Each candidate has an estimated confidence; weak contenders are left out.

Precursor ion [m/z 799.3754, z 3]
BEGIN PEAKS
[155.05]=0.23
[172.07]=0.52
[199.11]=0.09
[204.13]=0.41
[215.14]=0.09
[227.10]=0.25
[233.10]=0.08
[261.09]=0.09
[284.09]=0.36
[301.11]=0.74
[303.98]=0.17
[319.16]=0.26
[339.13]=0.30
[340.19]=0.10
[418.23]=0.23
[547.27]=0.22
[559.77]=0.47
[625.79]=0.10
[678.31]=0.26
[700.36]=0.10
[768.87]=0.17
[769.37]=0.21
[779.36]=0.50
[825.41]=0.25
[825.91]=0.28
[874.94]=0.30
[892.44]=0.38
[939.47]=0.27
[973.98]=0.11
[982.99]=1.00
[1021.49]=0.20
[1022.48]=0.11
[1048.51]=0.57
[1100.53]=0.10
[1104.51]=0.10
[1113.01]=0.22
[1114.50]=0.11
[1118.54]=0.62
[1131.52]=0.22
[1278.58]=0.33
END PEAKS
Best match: GNEMSEVLRDFPELTMEVDGK (secure, 99%)
Calculated mass: 2395.1036 Da; Mass error: +0.3 ppm; Cleavages seen: 17 of 20; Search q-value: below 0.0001; Source protein: V-type proton ATPase catalytic subunit A (ATP6V1A, P31404); Protein positions: 281-301; Protein's organism: Bos taurus; Order taken from the database: G1-N2, R9-D10, G20-K21
Annotation: 155.05 b2-17 | 172.07 b2 | 199.11 internal PE-28 | 204.13 y2 | 215.14 internal LT | 227.10 internal PE | 233.10 internal TM | 261.09 internal EM | 284.09 b3-17 | 301.11 b3 | 319.16 y3 | 340.19 internal PEL | 418.23 y4 | 547.27 y5 | 559.77 y10(2+) | 678.31 y6 | 768.87 y13(2+) | 769.37 y13(2+)+i | 779.36 y7 | 825.41 y14(2+) | 874.94 y15(2+) | 892.44 y8 | 939.47 y16(2+) | 973.98 y17-18(2+) | 982.99 y17(2+) | 1021.49 y9 | 1048.51 y18(2+) | 1100.53 y10-18 | 1104.51 y19-17(2+) | 1118.54 y10 | 1131.52 b10 | 1278.58 b11

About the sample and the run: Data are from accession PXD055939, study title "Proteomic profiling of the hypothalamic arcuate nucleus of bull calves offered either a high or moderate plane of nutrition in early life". Sample source (organism): Bos taurus. Experimental condition: material: hypothalamic arcuate nucleus. Digest: trypsin. These are HCD spectra acquired on Q Exactive HF.